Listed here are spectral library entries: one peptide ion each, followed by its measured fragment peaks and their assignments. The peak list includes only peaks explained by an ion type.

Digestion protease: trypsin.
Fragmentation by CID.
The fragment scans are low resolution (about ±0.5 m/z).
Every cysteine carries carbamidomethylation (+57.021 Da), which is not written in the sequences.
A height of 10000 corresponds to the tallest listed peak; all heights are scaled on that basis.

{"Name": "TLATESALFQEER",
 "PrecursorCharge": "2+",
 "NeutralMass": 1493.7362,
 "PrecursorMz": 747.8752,
 "mz_values": [708.28,738.64,561.20,821.35,979.49,640.80,769.44,433.10,1280.60,892.51,822.24,1108.54,916.43,656.28,934.45,980.40,787.45,709.21,1209.61,1281.75,1062.53,1191.58,1210.55],
 "intensity_values": [10000,7900,4919,4749,3132,3040,2700,2578,2556,2357,2115,2072,2014,1921,1912,1747,1633,1501,1401,1343,1285,1223,1202],
 "annotation": ["y5","prec-H2O++","y4","y6","y8","y11++","b8-H2O","y3","y11","y7","y6 iso1","y9","b9-H2O","b7-H2O","b9","y8 iso1","b8","y5 iso1","y10","y11 iso1","b10","b11","y10 iso1"]}
Confidence: very strong